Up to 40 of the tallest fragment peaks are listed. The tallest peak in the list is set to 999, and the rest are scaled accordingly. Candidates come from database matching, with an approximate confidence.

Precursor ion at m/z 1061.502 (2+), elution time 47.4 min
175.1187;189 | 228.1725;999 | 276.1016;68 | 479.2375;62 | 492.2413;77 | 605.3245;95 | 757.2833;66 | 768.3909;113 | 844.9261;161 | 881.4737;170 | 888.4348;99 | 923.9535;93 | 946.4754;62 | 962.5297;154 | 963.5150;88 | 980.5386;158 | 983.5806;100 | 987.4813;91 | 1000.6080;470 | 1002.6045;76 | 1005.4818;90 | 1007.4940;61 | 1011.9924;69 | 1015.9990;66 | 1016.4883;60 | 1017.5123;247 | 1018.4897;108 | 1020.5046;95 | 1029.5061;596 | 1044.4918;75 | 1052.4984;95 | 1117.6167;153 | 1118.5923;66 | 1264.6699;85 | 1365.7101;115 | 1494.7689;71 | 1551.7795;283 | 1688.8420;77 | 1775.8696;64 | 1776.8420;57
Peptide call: M[+15.9949]QASHGETFHVLYLTTDR (prob. 99%)
Modifications: oxidation on M1 | Formula: C92H140N26O30S | Monoisotopic mass: 2120.9949 Da | Backbone bonds with an ion: 13 of 17 | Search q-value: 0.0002 | Protein: Semaphorin-7A (SEMA7A, O75326) | Location: 416-433 | Protein's organism: Homo sapiens | Observed mass: 2120.989 Da
Labelled peaks:
  175.1187 y1
  276.1016 b2
  492.2413 y4
  605.3245 y5
  757.2833 b7
  768.3909 y6
  844.9261 y14(2+)
  881.4737 y7
  888.4348 y15(2+)
  923.9535 y16(2+)
  962.5297 y8-H2O
  963.5150 y8-NH3
  980.5386 y8
  1029.5061 prec-CH4SO(2+)
  1052.4984 prec-H2O(2+)
  1264.6699 y10
  1365.7101 y11
  1494.7689 y12
  1551.7795 y13
  1688.8420 y14
  1775.8696 y15

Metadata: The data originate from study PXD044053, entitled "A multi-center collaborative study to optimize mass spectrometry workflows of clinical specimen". Sample from Homo sapiens. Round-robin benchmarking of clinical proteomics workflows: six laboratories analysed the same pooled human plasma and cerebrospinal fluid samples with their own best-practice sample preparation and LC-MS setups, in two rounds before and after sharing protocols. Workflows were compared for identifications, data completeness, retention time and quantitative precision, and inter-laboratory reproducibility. Proteolytic enzyme: trypsin. Ions fragmented via HCD.